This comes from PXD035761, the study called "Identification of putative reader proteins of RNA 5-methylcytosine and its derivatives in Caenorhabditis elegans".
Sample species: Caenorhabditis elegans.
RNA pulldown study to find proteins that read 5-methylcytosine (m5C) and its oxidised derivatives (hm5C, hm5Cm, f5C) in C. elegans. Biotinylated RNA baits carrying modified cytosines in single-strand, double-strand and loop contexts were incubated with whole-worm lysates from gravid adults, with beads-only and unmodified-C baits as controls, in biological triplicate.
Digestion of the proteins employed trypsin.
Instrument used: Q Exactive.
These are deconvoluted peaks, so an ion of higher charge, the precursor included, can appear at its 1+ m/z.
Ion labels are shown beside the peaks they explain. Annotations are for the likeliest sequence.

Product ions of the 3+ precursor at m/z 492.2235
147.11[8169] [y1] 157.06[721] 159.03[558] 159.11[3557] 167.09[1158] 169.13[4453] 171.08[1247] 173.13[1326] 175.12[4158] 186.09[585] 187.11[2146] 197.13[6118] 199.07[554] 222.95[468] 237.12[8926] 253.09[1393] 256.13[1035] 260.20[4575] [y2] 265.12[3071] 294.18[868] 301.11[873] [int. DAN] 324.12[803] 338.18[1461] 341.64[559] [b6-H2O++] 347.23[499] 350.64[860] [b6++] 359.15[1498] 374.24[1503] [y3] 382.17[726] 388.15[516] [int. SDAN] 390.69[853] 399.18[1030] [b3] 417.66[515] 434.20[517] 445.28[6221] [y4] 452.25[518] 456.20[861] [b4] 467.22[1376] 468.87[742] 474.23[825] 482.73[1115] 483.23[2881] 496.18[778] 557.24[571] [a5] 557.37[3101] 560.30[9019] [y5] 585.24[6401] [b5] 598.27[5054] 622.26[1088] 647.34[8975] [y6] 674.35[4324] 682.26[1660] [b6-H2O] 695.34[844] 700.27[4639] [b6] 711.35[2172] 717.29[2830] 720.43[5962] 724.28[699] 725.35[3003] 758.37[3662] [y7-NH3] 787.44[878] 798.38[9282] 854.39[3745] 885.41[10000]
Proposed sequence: GFH[Carbamidomethyl]GEDQSDANLK [55%]; alternatively [Carbamidomethyl]-GFHGEDQSDANLK [20%]
Localization is not certain.